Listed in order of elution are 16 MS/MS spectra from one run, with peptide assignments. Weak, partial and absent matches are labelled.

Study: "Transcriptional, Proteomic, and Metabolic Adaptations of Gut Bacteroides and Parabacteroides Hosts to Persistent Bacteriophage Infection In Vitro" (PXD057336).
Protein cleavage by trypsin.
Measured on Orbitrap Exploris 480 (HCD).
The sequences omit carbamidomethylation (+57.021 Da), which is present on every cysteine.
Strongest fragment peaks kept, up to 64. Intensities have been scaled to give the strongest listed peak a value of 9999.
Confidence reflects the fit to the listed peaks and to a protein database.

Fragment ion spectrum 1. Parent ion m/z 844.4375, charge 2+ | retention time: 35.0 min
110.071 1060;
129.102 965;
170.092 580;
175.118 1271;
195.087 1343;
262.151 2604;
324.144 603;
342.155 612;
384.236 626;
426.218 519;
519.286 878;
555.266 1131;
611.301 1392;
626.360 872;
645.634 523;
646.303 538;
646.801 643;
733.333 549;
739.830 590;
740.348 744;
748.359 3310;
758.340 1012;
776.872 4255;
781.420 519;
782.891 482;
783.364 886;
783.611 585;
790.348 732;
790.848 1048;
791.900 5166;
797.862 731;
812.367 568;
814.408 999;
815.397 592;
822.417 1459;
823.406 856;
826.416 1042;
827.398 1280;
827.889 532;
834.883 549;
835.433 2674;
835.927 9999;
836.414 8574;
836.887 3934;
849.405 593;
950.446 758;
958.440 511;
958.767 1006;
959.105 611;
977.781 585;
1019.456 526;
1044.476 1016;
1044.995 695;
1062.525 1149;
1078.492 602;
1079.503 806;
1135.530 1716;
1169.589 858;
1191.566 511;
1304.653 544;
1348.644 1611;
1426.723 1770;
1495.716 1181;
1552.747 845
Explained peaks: 175.12 (y1) | 262.15 (y2) | 384.24 (b3) | 519.29 (y4) | 626.36 (b5) | 835.43 (prec-H2O++) | 835.93 (prec-NH3++) | 1062.53 (y9) | 1169.59 (b10) | 1191.57 (y10) | 1304.65 (y11) | 1426.72 (b12)
Best hit: NIRIEQANTEKESR [90%]
Elemental formula: C68H118N24O26
Calculated monoisotopic mass: 1686.8649 Da
Intensity explained: 27%
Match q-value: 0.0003
Neutral mass: 1686.860 Da
Apparently also in the isolation window: HGFGGVGQTTHGQHNR (2+), giving 195.09 (b2) | 342.16 (b3) | 426.22 (y3) | 555.27 (b6) | 611.30 (y5) | 740.35 (b8) | 748.36 (y6) | 849.41 (y7) | 1079.50 (b11) | 1135.53 (y10) | 1348.64 (y13) | 1495.72 (y14)

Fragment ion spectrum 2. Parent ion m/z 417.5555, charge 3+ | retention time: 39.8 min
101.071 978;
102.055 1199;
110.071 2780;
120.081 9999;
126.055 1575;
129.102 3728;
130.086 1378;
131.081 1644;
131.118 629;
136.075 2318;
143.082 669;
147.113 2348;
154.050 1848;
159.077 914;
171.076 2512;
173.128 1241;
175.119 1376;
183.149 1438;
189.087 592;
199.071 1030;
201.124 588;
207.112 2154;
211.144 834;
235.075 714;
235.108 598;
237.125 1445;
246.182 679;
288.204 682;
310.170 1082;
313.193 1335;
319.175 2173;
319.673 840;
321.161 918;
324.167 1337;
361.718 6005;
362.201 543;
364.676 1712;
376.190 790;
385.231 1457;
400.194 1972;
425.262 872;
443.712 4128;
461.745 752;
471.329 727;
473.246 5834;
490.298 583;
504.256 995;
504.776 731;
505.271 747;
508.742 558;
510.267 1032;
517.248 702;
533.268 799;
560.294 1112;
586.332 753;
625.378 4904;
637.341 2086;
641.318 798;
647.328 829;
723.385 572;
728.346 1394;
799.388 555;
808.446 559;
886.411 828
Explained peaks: 101.07 (a1) | 110.07 (H immonium) | 175.12 (y1) | 199.07 (b2-NH3) | 237.13 (y5++) | 324.17 (b6-H2O++) | 362.20 (y7++) | 376.19 (y4) | 461.75 (y9++) | 473.25 (y5) | 510.27 (b10++) | 586.33 (y6) | 647.33 (b6-H2O) | 723.39 (y7)
Best hit: QSLAQHLPSGGR [90%]
Elemental formula: C52H87N19O17
Calculated monoisotopic mass: 1249.6527 Da
Intensity explained: 20%
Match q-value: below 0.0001
Neutral mass: 1249.645 Da
Apparently also in the isolation window: ESFSASHNGWK (3+), giving 147.11 (y1) | 504.26 (y4) | 641.32 (y5) | 728.35 (y6) | 799.39 (y7) | 886.41 (y8)

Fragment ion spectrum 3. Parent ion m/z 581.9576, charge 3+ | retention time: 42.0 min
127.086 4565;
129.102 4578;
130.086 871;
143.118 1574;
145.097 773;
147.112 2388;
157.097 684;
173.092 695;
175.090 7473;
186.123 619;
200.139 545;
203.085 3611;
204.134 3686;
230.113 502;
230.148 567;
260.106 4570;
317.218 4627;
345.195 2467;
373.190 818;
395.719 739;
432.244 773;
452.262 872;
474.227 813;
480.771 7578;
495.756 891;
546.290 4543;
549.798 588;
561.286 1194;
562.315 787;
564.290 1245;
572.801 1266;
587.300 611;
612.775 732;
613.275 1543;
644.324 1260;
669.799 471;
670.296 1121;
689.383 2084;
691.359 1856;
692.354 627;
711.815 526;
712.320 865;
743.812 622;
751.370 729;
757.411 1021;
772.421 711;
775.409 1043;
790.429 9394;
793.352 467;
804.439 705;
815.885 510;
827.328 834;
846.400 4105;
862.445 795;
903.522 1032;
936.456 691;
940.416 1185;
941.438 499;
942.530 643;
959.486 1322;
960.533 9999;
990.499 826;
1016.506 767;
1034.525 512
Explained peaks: 129.10 (y1-H2O) | 130.09 (y1-NH3) | 147.11 (y1) | 562.32 (y5) | 691.36 (y6) | 751.37 (y13++) | 804.44 (y7) | 815.89 (y14++) | 827.33 (b7) | 940.42 (b8)
Best hit: IEGHTECLIESAKEK [90%]
Elemental formula: C73H122N20O27S
Calculated monoisotopic mass: 1742.8509 Da
Intensity explained: 12%
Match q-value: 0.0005
Protein: YtxH domain-containing protein (DW712_04500, A0A139KM07)
Position in protein: 45-59
Neutral mass: 1742.851 Da
Apparently also in the isolation window: AMGITKEDIGK (2+), giving 203.09 (b2) | 204.13 (y2) | 260.11 (b3) | 317.22 (y3) | 373.19 (b4) | 432.24 (y4) | 561.29 (y5) | 689.38 (y6) | 790.43 (y7) | 846.40 (b8) | 959.49 (b9) | 960.53 (y9) | 1016.51 (b10)

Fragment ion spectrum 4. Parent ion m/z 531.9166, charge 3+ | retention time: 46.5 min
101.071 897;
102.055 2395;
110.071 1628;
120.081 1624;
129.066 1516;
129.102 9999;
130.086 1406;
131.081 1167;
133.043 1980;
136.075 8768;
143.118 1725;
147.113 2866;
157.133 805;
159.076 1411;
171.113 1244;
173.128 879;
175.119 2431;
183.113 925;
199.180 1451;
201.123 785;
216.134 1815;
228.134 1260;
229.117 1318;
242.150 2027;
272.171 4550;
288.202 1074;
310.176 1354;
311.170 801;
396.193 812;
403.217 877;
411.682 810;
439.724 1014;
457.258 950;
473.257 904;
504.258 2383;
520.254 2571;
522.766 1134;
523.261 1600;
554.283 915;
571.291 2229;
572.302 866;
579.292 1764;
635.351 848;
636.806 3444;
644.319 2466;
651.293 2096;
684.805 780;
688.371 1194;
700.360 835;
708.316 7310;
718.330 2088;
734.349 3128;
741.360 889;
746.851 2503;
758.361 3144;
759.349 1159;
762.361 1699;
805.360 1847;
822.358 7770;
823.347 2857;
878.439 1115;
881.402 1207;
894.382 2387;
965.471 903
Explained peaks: 101.07 (Q immonium) | 102.06 (E immonium) | 120.08 (F immonium) | 129.10 (y1-H2O) | 130.09 (y1-NH3) | 133.04 (C(cam) immonium) | 136.08 (Y immonium) | 147.11 (y1) | 216.13 (b2) | 310.18 (y2) | 571.29 (y4) | 700.36 (b6) | 734.35 (y5) | 894.38 (y6)
Best hit: SKIQNECYNFYK [99%]
Elemental formula: C71H104N18O22S
Calculated monoisotopic mass: 1592.7293 Da
Intensity explained: 32%
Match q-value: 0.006
Neutral mass: 1592.728 Da
Apparently also in the isolation window: AGLNGMTM(+15.99)PR (2+), giving 129.07 (b2) | 175.12 (y1) | 242.15 (b3) | 272.17 (y2) | 520.25 (y4) | 651.29 (y5) | 708.32 (y6) | 822.36 (y7)

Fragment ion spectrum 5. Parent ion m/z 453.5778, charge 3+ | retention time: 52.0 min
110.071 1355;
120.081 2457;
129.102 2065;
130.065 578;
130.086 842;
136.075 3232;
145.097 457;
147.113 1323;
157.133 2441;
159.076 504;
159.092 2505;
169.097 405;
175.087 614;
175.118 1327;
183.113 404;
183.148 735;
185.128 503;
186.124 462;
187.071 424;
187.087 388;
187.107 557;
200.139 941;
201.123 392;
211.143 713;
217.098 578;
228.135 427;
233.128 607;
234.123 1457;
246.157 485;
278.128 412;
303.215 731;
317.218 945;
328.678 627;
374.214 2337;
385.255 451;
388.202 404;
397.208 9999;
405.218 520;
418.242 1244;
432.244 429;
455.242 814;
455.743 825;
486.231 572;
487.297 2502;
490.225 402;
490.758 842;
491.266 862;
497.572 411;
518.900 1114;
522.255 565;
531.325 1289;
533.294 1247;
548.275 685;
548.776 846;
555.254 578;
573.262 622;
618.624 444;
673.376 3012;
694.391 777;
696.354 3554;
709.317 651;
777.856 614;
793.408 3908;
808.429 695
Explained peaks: 159.09 (W immonium) | 175.12 (y1) | 278.13 (b5-H2O++) | 328.68 (y5-NH3++) | 374.21 (y3) | 486.23 (b4) | 487.30 (y4) | 555.25 (b5-H2O) | 573.26 (b5) | 673.38 (y5)
Best hit: DKNQSIWIAQR [99%]
Elemental formula: C59H95N19O18
Calculated monoisotopic mass: 1357.7102 Da
Intensity explained: 19%
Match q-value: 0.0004
Neutral mass: 1357.712 Da
Apparently also in the isolation window: LPYTDGIK (2+), giving 147.11 (y1) | 211.14 (b2) | 317.22 (y3) | 432.24 (y4) | 533.29 (y5) | 696.35 (y6) | 793.41 (y7)

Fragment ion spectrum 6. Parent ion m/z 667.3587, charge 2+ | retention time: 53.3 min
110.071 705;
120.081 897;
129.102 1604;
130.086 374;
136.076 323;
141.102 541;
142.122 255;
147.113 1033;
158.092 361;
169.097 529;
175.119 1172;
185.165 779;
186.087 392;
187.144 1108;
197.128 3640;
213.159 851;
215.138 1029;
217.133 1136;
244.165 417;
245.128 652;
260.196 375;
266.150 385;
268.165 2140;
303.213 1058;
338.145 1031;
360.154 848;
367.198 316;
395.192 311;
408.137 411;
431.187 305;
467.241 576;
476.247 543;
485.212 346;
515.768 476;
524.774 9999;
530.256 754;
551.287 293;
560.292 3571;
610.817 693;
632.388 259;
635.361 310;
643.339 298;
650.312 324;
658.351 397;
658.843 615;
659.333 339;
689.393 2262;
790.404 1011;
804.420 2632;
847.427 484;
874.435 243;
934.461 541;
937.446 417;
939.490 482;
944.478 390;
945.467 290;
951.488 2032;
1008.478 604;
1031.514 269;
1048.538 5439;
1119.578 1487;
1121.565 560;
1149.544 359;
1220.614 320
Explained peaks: 120.08 (F immonium) | 141.10 (int AP-CO) | 158.09 (y1-NH3) | 169.10 (int AP) | 175.12 (y1) | 187.14 (a2) | 197.13 (b2-H2O) | 215.14 (b2) | 217.13 (int PF-CO) | 245.13 (int PF) | 268.17 (b3-H2O) | 303.21 (y2) | 360.15 (int PFD) | 467.24 (y8-H2O++) | 476.25 (y8++) | 515.77 (y9-H2O++) | 524.77 (y9++) | 551.29 (y10-H2O++) | 560.29 (y10++) | 610.82 (y11++) | 658.35 (prec-H2O++) | 658.84 (prec-NH3++) | 689.39 (y6) | 804.42 (y7) | 934.46 (y8-NH3) | 951.49 (y8) | 1048.54 (y9) | 1119.58 (y10) | 1220.61 (y11)
Best hit: LTAPFDGSIEKR [99%]
Elemental formula: C59H96N16O19
Calculated monoisotopic mass: 1332.7038 Da
Intensity explained: 73%
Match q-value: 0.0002
Neutral mass: 1332.703 Da
Apparently also in the isolation window: NATNSGFLPEER (2+), giving 186.09 (b2) | 530.26 (y4) | 643.34 (y5) | 790.40 (y6) | 847.43 (y7) | 1149.54 (y10)

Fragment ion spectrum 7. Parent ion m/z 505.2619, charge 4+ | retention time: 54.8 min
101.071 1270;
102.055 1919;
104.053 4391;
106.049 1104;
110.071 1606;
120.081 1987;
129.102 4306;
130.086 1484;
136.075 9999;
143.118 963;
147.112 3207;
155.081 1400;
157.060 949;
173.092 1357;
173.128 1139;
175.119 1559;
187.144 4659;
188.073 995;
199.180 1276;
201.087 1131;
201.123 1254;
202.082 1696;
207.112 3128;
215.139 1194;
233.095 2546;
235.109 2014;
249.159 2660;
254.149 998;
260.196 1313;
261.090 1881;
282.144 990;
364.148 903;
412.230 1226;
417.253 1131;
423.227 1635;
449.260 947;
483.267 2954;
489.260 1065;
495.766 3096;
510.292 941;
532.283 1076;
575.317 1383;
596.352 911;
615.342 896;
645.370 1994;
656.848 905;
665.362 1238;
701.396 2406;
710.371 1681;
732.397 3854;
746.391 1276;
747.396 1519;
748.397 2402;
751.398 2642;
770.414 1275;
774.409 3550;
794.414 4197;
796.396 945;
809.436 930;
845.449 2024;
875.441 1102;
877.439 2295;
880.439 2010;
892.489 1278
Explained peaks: 102.06 (a1) | 110.07 (H immonium) | 129.10 (y1-H2O) | 130.09 (y1-NH3) | 147.11 (y1) | 173.09 (a2) | 201.09 (b2) | 282.14 (b3-H2O) | 412.23 (y4) | 483.27 (y5) | 596.35 (y6) | 770.41 (y8)
Best hit: EAVENDVHVVGVSSLAAGHK [90%]
Elemental formula: C86H140N26O30
Calculated monoisotopic mass: 2017.0229 Da
Intensity explained: 18%
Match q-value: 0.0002
Neutral mass: 2017.018 Da

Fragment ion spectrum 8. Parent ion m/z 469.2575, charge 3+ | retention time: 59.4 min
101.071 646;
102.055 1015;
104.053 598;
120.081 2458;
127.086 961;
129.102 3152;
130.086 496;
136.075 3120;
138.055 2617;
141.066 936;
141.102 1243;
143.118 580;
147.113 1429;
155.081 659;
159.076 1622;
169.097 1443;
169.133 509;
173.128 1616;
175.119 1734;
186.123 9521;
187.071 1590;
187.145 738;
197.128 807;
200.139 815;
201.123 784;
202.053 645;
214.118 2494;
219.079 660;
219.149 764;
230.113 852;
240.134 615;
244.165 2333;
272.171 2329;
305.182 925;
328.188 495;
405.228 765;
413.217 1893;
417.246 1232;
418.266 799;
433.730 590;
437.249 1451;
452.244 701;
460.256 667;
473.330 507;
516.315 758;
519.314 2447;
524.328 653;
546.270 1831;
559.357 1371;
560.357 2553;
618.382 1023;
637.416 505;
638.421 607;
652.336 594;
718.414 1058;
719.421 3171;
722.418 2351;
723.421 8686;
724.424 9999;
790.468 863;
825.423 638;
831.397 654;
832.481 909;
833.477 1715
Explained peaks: 101.07 (Q immonium) | 102.06 (E immonium) | 129.10 (y1-H2O) | 130.09 (y1-NH3) | 147.11 (y1) | 159.08 (a2) | 187.07 (b2) | 201.12 (y4-NH3++) | 305.18 (y3) | 418.27 (y4) | 519.31 (y5) | 618.38 (y6) | 790.47 (y8)
Best hit: GETQSLATVTLGTK [90%]
Elemental formula: C59H104N16O23
Calculated monoisotopic mass: 1404.7460 Da
Intensity explained: 16%
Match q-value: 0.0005
Protein: Polyribonucleotide nucleotidyltransferase (pnp, A0A6N2RIY3)
Position in protein: 350-363
Neutral mass: 1404.751 Da

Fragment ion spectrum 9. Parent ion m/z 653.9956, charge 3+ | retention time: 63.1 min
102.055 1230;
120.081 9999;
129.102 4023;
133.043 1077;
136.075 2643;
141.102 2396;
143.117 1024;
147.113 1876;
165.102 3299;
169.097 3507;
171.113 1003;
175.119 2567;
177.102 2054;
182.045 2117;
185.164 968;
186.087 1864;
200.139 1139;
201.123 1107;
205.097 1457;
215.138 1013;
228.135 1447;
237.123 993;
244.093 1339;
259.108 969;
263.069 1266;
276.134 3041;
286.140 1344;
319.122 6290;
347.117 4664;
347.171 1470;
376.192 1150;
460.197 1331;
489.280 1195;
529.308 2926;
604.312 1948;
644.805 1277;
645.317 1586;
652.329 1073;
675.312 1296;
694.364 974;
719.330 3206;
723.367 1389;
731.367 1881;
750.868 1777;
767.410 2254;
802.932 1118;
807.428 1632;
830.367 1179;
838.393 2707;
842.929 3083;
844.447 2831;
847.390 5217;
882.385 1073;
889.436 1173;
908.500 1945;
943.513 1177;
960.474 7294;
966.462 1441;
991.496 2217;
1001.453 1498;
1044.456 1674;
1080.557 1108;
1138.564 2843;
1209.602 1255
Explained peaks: 102.06 (E immonium) | 120.08 (F immonium) | 175.12 (y1) | 259.11 (b2-NH3) | 276.13 (b2) | 347.17 (b3) | 529.31 (y4) | 731.37 (y6) | 750.87 (y13++) | 842.93 (y15++) | 844.45 (y7) | 943.51 (y8)
Best hit: FQAINEANEVLSDPEKR [99%]
Elemental formula: C84H134N24O30
Calculated monoisotopic mass: 1958.9698 Da
Intensity explained: 24%
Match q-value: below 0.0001
Neutral mass: 1958.965 Da

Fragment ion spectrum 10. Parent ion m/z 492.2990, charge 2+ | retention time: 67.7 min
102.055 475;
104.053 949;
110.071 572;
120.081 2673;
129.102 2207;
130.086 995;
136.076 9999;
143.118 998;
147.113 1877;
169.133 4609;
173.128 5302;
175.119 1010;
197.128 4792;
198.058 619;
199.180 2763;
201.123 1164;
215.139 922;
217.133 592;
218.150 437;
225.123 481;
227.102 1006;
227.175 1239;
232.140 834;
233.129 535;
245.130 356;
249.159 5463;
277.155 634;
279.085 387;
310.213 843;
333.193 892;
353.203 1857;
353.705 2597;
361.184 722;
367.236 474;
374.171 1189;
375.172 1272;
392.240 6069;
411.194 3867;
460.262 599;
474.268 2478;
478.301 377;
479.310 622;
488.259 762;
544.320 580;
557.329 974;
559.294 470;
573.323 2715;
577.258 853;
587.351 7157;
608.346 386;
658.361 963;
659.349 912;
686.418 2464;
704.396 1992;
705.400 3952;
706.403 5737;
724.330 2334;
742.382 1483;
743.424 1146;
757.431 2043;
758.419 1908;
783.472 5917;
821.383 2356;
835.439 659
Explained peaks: 102.06 (E immonium) | 173.13 (a2) | 175.12 (y1) | 201.12 (b2) | 232.14 (y2) | 310.21 (int IPV) | 361.18 (y3) | 392.24 (y7++) | 474.27 (y4) | 587.35 (y5) | 686.42 (y6) | 783.47 (y7)
Best hit: SIPVILEGR [99%]
Elemental formula: C44H78N12O13
Calculated monoisotopic mass: 982.5811 Da
Intensity explained: 27%
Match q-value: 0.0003
Neutral mass: 982.583 Da

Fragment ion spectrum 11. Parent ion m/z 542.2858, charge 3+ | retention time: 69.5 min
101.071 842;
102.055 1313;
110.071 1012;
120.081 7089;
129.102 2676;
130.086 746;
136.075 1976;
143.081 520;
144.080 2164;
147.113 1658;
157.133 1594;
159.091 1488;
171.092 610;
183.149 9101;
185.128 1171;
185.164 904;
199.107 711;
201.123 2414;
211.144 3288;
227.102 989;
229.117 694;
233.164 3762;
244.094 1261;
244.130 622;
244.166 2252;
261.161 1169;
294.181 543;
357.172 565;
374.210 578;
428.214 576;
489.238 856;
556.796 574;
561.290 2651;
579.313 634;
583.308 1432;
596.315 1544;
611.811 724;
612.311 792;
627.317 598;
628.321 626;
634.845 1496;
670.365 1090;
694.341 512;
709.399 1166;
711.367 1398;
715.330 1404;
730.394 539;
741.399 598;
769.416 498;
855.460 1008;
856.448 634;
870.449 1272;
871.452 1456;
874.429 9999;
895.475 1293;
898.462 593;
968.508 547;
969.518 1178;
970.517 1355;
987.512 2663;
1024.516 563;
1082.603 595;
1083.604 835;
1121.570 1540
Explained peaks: 101.07 (Q immonium) | 102.06 (E immonium) | 110.07 (H immonium) | 120.08 (F immonium) | 129.10 (y1-H2O) | 130.09 (y1-NH3) | 147.11 (y1) | 159.09 (W immonium) | 233.16 (a2) | 244.13 (int AAT) | 244.17 (y2) | 261.16 (b2) | 561.29 (y9++) | 596.32 (y5) | 611.81 (y10++) | 612.31 (y10++ 13C) | 709.40 (y6) | 730.39 (y13-H2O++) | 895.48 (y7) | 1024.52 (y8) | 1121.57 (y9)
Best hit: FLAATPEWLSQHPK [99%]
Elemental formula: C77H113N19O20
Calculated monoisotopic mass: 1623.8409 Da
Intensity explained: 36%
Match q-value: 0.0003
Neutral mass: 1623.836 Da

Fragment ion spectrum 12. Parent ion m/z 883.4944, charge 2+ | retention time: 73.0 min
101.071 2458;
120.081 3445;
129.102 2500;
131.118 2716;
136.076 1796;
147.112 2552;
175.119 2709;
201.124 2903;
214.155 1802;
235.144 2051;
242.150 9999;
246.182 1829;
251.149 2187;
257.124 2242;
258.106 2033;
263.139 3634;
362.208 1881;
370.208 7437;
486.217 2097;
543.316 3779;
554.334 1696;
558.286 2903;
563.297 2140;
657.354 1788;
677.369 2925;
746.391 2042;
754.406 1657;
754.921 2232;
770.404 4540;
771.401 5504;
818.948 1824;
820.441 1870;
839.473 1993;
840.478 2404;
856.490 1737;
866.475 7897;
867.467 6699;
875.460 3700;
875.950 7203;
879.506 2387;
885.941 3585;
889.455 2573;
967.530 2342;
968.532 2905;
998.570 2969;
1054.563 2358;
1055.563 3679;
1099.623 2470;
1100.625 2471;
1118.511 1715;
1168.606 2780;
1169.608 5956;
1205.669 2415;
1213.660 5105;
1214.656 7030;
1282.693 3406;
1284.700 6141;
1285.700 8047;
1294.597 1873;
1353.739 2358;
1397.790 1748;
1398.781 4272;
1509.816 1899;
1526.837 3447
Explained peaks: 101.07 (Q immonium) | 129.10 (y1-H2O) | 147.11 (y1) | 214.16 (a2) | 242.15 (b2) | 246.18 (y2) | 370.21 (b3) | 543.32 (y5) | 554.33 (b5) | 657.35 (y6) | 754.41 (y14-NH3++) | 771.40 (y7) | 866.48 (y8-H2O) | 867.47 (y8-NH3) | 1205.67 (b11-H2O)
Best hit: IQQLANTILNNPAEVK [99%]
Elemental formula: C77H132N22O25
Calculated monoisotopic mass: 1764.9734 Da
Intensity explained: 28%
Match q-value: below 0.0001
Neutral mass: 1764.974 Da

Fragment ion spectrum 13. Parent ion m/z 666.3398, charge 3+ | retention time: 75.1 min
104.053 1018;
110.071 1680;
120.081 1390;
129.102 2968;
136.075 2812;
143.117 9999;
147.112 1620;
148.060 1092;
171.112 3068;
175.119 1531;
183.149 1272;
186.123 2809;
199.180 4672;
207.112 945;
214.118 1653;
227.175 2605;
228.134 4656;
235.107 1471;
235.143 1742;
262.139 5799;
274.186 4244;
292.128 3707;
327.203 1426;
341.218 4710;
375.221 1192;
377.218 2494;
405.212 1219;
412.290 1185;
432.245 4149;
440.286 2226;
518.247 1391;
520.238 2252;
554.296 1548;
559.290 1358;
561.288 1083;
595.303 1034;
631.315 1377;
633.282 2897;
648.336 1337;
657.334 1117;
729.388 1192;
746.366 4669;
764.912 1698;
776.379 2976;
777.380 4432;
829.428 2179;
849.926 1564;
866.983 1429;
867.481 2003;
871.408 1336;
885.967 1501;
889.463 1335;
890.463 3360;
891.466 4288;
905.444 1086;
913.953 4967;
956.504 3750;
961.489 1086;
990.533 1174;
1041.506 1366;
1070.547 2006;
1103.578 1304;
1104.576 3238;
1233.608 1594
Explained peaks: 110.07 (H immonium) | 136.08 (Y immonium) | 143.12 (a2) | 171.11 (b2) | 175.12 (y1) | 228.13 (b3) | 274.19 (y2) | 633.28 (y5) | 746.37 (y6) | 849.93 (y14++) | 905.44 (y16-NH3++) | 913.95 (y16++) | 956.50 (y8) | 961.49 (y17-H2O++) | 1041.51 (b10) | 1070.55 (y9) | 1233.61 (y10)
Best hit: GLGASLQHYNPLIDEDVR [99%]
Elemental formula: C87H137N25O29
Calculated monoisotopic mass: 1996.0014 Da
Intensity explained: 35%
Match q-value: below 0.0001
Neutral mass: 1995.998 Da
Apparently also in the isolation window: IINVLGSDGKLAE (2+), giving 148.06 (y1) | 227.18 (b2) | 341.22 (b3) | 440.29 (b4) | 776.38 (y8) | 889.46 (y9)

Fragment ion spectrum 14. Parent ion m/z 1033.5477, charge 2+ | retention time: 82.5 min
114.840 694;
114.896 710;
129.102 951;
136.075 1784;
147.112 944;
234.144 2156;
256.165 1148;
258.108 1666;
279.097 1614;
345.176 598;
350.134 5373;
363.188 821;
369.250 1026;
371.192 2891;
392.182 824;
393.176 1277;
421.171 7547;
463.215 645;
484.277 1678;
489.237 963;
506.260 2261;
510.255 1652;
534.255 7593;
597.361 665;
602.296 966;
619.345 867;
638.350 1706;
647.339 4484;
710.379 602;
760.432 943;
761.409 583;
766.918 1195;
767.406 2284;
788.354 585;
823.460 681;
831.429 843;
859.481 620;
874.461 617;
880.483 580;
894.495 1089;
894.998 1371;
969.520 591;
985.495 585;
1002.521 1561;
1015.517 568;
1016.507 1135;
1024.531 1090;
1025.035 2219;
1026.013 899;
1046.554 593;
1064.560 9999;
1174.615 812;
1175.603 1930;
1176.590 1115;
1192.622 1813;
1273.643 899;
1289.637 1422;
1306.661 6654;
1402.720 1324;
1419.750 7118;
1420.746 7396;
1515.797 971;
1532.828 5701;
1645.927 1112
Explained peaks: 129.10 (y1-H2O) | 136.08 (Y immonium) | 147.11 (y1) | 234.14 (y2) | 256.17 (int AAI) | 258.11 (int DAA) | 279.10 (b2) | 345.18 (y3-H2O) | 350.13 (b3) | 363.19 (y3) | 369.25 (int AAII) | 371.19 (int DAAI) | 393.18 (a4) | 421.17 (b4) | 506.26 (a5) | 510.26 (y4) | 534.26 (b5) | 619.35 (a6) | 638.35 (y5) | 647.34 (b6) | 710.38 (y12++) | 766.92 (y13++) | 823.46 (y14++) | 874.46 (b8) | 880.48 (y7) | 894.50 (y16++) | 895.00 (y16++ 13C) | 985.50 (b9-NH3) | 1002.52 (b9) | 1024.53 (prec-H2O++) | 1025.04 (prec-NH3++) | 1046.55 (y9-H2O) | 1064.56 (y9) | 1174.62 (y10-H2O) | 1175.60 (y10-NH3) | 1192.62 (y10) | 1289.64 (y11-NH3) | 1306.66 (y11) | 1402.72 (y12-NH3) | 1419.75 (y12) | 1420.75 (y12 13C) | 1515.80 (y13-NH3) | 1532.83 (y13) | 1645.93 (y14)
Best hit: YDAAIILNQPSLEKFESK [99%]
Elemental formula: C94H148N22O30
Calculated monoisotopic mass: 2065.0732 Da
Intensity explained: 85%
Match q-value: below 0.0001
Neutral mass: 2065.081 Da

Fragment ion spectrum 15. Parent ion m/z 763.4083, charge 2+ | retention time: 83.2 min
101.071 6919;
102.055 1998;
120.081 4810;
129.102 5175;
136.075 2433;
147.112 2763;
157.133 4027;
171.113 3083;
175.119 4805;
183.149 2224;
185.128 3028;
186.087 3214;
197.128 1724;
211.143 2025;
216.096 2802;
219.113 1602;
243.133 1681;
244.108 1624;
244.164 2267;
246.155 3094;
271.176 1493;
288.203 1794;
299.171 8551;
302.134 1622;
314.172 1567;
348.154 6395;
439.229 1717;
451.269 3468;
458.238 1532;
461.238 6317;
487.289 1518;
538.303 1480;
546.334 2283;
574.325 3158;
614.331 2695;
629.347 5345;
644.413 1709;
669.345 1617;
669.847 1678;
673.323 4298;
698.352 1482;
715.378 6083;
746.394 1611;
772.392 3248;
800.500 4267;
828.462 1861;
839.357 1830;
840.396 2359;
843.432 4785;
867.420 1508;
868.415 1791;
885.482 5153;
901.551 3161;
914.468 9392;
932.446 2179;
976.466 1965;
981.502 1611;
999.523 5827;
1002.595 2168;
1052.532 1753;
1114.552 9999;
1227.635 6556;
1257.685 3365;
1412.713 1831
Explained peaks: 101.07 (Q immonium) | 136.08 (Y immonium) | 171.11 (b2) | 175.12 (y1) | 271.18 (a3) | 288.20 (y2) | 299.17 (b3) | 451.27 (y3) | 614.33 (y4) | 669.35 (y11-H2O++) | 669.85 (y11-H2O++ 13C) | 698.35 (b7) | 715.38 (y5) | 828.46 (y6) | 885.48 (y7) | 999.52 (y8) | 1114.55 (y9) | 1227.64 (y10) | 1412.71 (y12)
Best hit: IGQLDNGLTYYIR [90%]
Elemental formula: C69H108N18O21
Calculated monoisotopic mass: 1524.7936 Da
Intensity explained: 37%
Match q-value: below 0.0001
Neutral mass: 1524.802 Da
Apparently also in the isolation window: VDSYGSMVPINNVAAVNTPDAR (3+), giving 246.16 (y2) | 302.13 (b3) | 458.24 (y4) | 673.32 (y6) | 772.39 (y7) | 839.36 (b8) | 843.43 (y8) | 914.47 (y9)

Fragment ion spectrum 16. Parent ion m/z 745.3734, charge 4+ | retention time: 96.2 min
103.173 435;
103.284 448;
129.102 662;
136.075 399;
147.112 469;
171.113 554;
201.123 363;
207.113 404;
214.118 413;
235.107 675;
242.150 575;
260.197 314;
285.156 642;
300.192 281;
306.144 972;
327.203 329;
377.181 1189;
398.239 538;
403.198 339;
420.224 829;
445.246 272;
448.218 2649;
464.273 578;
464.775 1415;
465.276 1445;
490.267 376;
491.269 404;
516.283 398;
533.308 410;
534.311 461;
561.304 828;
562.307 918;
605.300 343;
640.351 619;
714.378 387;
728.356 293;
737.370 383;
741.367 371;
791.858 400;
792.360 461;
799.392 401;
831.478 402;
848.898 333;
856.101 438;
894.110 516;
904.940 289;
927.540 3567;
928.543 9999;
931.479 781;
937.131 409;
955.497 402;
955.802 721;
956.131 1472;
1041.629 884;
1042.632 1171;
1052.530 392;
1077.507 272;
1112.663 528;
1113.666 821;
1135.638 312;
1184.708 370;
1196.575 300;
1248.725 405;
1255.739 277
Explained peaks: 129.10 (y1-H2O) | 147.11 (y1) | 171.11 (b2) | 260.20 (y2) | 791.86 (y13++) | 792.36 (y13++ 13C) | 904.94 (y15++) | 955.80 (y25+++) | 956.13 (y25+++ 13C)
Best hit: LGENGITEKDILIHDAHCMDNTLQLK [60%]
Neutral mass: 2977.464 Da
Apparently also in the isolation window: AYAAAIPPLQAFVR (2+), giving 235.11 (b2) | 306.14 (b3) | 377.18 (b4) | 448.22 (b5) | 561.30 (b6) | 927.54 (y8)